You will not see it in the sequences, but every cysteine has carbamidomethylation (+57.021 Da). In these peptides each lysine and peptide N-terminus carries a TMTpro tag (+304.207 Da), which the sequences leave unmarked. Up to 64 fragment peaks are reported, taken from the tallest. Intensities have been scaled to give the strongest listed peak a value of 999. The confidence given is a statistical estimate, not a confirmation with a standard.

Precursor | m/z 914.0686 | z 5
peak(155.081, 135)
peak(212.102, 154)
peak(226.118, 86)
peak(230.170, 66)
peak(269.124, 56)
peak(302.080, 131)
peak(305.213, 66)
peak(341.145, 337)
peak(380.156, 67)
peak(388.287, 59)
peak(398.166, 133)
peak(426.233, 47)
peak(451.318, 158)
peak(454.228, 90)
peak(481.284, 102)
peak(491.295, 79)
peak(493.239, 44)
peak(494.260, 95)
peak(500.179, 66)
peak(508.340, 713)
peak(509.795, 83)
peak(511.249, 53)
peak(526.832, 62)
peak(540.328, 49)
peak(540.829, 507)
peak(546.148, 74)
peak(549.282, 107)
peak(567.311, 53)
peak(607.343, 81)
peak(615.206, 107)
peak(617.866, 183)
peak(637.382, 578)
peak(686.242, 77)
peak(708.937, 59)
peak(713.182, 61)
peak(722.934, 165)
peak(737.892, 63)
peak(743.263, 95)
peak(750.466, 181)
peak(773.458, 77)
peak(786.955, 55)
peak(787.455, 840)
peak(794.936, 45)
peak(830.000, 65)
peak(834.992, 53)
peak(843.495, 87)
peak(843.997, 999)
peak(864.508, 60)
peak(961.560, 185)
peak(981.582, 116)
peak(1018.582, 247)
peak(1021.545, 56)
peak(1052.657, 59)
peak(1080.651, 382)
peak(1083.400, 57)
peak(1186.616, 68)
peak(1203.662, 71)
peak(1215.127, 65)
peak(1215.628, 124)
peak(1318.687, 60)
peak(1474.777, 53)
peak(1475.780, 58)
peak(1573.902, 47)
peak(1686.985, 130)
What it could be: {"EDKVPGPLEIPS[Phospho]GM[Oxidation]EDAGPGADIIGVNGQGPNLEGK": 0.90}
Mods: phosphorylation on S12 and oxidation on M14
Calculated mass: 4565.3182 Da
Precursor error: -2.5 ppm
Share of listed intensity explained: 80%
Backbone bonds with an ion: 15 of 35
From protein: Nestin (NES, P48681)
Location: 1510-1545
Protein's organism: Homo sapiens
Neutral mass: 4565.307 Da
Residues whose order the peaks leave open: E1-D2, P5-G6, P7-L8, P11-N27, G28-Q29
Labelled peaks: b10^2 (843.997) | b9^2 (787.455) | y2 (508.340) | y3 (637.382) | b4^2 (540.829) | b4 (1080.651) | int DAGP (341.145) | y7 (1018.582) | y6 (961.560) | b6^2 (617.866) | y4 (750.466) | b8^2 (722.934) | y1 (451.318) | int PN (212.102) | int PG (155.081) | b10 (1686.985) | b18-H3PO4^2+i (1215.628) | b3 (981.582) | b2 (549.282) | y6^2 (481.284) | int PGPLE (494.260) | int PNLE (454.228) | int AGP (226.118) | y7^2 (509.795) | int PGPLEI (607.343) | b3^2 (491.295) | y9 (1203.662) | tag ion (305.213) | b18-H3PO4^2 (1215.127) | int PS[Phospho]GM[Oxidation]ED (713.182) | y5 (864.508) | a4 (1052.657) | int GPN (269.124) | int PGADII (567.311) | int PNLEG (511.249) | b10-H2O^2 (834.992) | b9 (1573.902)

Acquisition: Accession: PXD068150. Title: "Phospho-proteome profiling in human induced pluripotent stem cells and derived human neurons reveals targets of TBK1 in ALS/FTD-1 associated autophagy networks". This sample is of Homo sapiens origin. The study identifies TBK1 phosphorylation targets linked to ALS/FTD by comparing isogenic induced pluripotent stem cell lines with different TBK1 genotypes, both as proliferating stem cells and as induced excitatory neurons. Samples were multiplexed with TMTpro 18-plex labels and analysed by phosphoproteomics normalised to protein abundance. Recorded for this sample: method: TMTpro 18-plex, Orbitrap HCD MS2. Enzyme: trypsin. Spectra were acquired by HCD fragmentation.